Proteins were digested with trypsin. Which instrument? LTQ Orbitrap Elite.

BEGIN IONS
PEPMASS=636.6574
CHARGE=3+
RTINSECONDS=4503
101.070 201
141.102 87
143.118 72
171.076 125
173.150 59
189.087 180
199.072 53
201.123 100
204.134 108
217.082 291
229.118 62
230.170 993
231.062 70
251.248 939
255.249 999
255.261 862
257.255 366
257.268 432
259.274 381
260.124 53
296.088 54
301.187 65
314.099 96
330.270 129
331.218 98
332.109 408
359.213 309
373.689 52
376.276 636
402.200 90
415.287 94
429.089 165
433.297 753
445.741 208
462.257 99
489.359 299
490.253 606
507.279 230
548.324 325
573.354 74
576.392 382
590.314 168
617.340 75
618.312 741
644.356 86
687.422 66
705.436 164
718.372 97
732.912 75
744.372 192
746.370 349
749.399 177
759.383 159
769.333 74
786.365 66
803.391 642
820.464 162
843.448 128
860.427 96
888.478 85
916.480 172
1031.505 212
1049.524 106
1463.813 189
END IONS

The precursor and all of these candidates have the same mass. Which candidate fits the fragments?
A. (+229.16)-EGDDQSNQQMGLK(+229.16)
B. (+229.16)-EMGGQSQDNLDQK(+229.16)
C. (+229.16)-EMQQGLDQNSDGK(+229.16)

C, that is, (+229.16)-EMQQGLDQNSDGK(+229.16). Matched b and y ions per candidate: 3 for A, 3 for B and 11 for C.

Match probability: 0.99
Matched peaks: Imm-Q 101.070, cleaved tag 230.170, a1 331.218, b1 359.213, y1 376.276, y2-H2O 415.287, y2 433.297, a2 462.257, b2 490.253, y3 548.324, a3 590.314, y4-H2O 617.340, b3 618.312, a4 718.372, b4 746.370, y5 749.399, b5-NH3 786.365, b5 803.391, y6-NH3 860.427, a6 888.478, b6 916.480, b7 1031.505